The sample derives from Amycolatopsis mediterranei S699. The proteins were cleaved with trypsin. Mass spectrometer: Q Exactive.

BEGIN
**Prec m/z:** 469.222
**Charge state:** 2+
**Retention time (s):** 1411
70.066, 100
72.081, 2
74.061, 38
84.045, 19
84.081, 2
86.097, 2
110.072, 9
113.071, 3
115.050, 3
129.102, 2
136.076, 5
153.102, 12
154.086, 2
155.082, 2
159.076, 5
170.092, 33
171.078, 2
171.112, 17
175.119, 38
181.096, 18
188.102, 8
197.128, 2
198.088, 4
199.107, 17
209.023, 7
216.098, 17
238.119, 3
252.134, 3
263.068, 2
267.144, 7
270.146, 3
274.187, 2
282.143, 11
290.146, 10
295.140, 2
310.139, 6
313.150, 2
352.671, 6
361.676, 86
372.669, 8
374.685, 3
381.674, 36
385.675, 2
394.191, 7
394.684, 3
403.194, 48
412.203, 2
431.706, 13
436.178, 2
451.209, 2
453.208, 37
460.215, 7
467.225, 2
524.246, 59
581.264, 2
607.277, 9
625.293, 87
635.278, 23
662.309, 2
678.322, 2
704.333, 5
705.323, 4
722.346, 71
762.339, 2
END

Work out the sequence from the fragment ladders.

Charge 2+ and m/z 469.222 put the neutral mass of the precursor at 936.429 Da.

We read the y series from the C-terminus, starting from water plus a proton (19.018):
y1 175.119: +156.101 = R
y2 290.146: +115.027 = D
y3 453.208: +163.062 = Y
y4 524.246: +71.038 = A
y5 625.293: +101.047 = T
y6 722.346: +97.053 = P
The last y ion falls 215.09 short of MH+, which corresponds to possibly N + T, or Q + S (order not shown)

The b series goes from the N-terminus, and its starting value is a proton (1.007):
b ion 115.050: +114.043 = possibly N, or G + G
b ion 216.098: +101.048 = T
b ion 313.150: +97.052 = P

What the steps support is [114.043]TPTAYDR; they leave the rest open.

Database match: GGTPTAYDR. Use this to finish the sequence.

Gap 114.043 -> GG (114.043)
Its calculated mass is 936.430 Da, and the precursor gives 936.429.

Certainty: 99%
Peaks accounted for: 70.066 imm(P), 74.061 imm(T), 115.050 b2, 136.076 imm(Y), 159.076 internal GT, 171.112 internal TP-CO, 175.119 y1, 181.096 internal TP-H2O, 188.102 a3, 198.088 b3-H2O, 199.107 internal TP, 216.098 b3, 252.134 internal PTA-H2O, 270.146 internal PTA, 290.146 y2, 295.140 b4-H2O, 313.150 b4, 352.671 y6-H2O²⁺, 361.676 y6²⁺, 403.194 y7-H2O²⁺, 412.203 y7²⁺, 431.706 y8-H2O²⁺, 436.178 y3-NH3, 453.208 y3, 460.215 prec-H2O²⁺, 467.225 b6-H2O, 524.246 y4, 607.277 y5-H2O, 625.293 y5, 704.333 y6-H2O, 705.323 y6-NH3, 722.346 y6